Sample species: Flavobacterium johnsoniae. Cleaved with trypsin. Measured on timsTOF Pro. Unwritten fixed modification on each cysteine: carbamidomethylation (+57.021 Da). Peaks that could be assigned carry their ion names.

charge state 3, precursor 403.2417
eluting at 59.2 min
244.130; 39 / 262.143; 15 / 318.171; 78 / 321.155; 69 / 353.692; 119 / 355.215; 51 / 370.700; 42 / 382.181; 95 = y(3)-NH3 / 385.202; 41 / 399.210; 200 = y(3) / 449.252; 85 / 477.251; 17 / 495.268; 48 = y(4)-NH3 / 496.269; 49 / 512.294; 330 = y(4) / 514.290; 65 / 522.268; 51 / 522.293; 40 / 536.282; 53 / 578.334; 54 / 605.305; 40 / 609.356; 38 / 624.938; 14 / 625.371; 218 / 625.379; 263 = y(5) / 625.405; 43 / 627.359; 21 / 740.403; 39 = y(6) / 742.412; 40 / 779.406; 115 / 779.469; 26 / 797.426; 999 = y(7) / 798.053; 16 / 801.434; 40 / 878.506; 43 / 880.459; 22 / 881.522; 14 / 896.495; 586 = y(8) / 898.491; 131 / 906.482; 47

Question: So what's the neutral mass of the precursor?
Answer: Neutral mass = 3 × (m/z − 1.00728) = 1206.703 Da.

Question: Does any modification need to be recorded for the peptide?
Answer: None to report.

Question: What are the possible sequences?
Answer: VVIVGDILHSR, 99%